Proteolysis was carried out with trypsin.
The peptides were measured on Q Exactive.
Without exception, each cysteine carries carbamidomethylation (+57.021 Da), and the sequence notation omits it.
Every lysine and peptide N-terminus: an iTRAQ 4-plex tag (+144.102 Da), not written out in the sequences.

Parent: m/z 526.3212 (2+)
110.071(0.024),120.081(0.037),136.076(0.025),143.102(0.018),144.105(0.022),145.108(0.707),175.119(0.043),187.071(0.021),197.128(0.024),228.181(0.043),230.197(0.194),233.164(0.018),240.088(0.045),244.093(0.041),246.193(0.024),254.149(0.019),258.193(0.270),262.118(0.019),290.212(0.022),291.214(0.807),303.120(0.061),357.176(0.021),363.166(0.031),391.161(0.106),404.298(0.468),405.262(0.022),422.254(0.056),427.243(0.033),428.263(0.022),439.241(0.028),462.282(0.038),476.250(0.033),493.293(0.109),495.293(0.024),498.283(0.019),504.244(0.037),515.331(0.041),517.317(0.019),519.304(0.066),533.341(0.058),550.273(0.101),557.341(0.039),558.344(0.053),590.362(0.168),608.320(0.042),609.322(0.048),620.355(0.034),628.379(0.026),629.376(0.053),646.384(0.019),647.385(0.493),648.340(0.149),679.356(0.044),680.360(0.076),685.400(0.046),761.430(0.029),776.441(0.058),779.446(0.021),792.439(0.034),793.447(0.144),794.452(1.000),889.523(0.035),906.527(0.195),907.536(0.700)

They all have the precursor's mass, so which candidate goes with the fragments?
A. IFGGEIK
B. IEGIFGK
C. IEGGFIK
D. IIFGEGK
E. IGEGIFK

A, peptide IFGGEIK. Matching the b and y ions to the spectrum gives 12 for A, 5 for B, 6 for C, 4 for D and 4 for E.

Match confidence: 99%
Peak identities:
794.452 → y6
291.214 → y1
145.108 → intact tag
647.385 → y5
404.298 → y2
258.193 → b1
230.197 → a1
590.362 → y4
648.340 → b5
391.161 → internal-FGGE
519.304 → b4
776.441 → y6-H2O
533.341 → y3
629.376 → y5-H2O
515.331 → y3-H2O
244.093 → internal-GGE
462.282 → b3
120.081 → immonium F
620.355 → a5
761.430 → b6
405.262 → b2
357.176 → internal-GGEI
187.071 → internal-GE
517.317 → parent-H2O++
262.118 → internal-FGG